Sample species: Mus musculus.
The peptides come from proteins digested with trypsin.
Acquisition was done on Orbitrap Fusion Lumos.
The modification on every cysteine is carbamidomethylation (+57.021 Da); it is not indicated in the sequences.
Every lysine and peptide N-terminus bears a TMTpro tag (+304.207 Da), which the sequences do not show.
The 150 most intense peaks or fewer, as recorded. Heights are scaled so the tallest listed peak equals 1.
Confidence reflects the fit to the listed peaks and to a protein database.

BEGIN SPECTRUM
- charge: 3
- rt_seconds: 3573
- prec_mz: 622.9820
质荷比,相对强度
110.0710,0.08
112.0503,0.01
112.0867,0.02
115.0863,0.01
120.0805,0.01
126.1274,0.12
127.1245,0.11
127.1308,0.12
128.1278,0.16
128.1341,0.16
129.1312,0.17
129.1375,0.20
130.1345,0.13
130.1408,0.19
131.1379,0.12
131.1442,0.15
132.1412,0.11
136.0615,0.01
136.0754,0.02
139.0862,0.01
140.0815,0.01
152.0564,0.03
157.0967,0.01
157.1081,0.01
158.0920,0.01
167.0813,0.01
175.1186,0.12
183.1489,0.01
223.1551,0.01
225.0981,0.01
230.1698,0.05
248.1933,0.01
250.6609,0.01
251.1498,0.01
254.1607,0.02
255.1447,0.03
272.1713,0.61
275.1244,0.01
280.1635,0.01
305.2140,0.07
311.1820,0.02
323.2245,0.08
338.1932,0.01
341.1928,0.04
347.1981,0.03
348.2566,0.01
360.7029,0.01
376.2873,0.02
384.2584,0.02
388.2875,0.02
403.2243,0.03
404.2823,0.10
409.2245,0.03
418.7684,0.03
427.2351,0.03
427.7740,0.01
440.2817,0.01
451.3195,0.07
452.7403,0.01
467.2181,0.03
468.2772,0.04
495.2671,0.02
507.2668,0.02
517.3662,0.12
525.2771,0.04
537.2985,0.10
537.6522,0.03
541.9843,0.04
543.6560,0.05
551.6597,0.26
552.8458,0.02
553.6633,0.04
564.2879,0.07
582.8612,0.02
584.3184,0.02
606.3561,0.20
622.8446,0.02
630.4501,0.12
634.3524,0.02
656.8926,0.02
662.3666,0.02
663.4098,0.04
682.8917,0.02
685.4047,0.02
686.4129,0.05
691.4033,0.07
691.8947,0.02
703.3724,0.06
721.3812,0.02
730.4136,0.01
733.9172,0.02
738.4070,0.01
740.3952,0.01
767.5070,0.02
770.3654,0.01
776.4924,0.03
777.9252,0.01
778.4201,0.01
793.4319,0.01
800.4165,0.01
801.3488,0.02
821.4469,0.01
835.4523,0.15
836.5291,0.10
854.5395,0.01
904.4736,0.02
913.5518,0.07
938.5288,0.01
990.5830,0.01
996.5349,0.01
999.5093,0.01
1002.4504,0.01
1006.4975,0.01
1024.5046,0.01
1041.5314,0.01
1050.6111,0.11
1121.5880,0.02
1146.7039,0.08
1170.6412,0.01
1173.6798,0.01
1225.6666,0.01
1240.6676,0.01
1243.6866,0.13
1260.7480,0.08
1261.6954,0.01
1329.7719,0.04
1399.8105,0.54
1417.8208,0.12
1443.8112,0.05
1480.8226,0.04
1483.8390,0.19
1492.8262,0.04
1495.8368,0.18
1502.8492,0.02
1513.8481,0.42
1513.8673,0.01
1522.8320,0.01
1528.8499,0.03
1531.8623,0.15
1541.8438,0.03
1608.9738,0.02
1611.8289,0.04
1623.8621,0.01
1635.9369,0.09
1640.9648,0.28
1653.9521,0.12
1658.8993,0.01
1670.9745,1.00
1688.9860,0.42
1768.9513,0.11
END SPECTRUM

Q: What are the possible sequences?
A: VLLHS[Phospho]PGRPSS[Phospho]PR [0.98]

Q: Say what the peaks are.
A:
  110.0710 Imm-H
  112.0867 Imm-R-NH3
  126.1274 reporter ion
  127.1245 reporter ion
  127.1308 reporter ion
  128.1278 reporter ion
  128.1341 reporter ion
  129.1312 reporter ion
  129.1375 reporter ion
  130.1345 reporter ion
  130.1408 reporter ion
  131.1379 reporter ion
  131.1442 reporter ion
  132.1412 reporter ion
  157.1081 y1-H2O+
  158.0920 y1-NH3+
  175.1186 y1+
  254.1607 y2-H2O+
  255.1447 y2-NH3+
  272.1713 y2+
  305.2140 whole tag
  311.1820 int. PGR
  341.1928 y3-H3PO4+
  376.2873 a1+
  384.2584 b4++
  404.2823 b1+
  418.7684 b5-H3PO4++
  467.2181 y8++
  495.2671 int. PGRPS
  517.3662 b2+
  525.2771 y5-H3PO4+
  630.4501 b3+
  662.3666 b9-H2O++
  767.5070 b4+
  835.4523 y8-H3PO4+
  836.5291 b5-H3PO4+
  1002.4504 y9-H3PO4+
  1146.7039 b8-H3PO4+

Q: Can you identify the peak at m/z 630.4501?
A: It is b3+ at m/z 630.4501: the first 3 residues (VLL), charge 1+.

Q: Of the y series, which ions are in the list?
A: y1, y2 and y8.

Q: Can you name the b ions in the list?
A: b1, b2, b3 and b4.

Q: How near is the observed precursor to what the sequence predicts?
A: Taking 622.9819 as the calculated m/z, the error equals +0.2 ppm.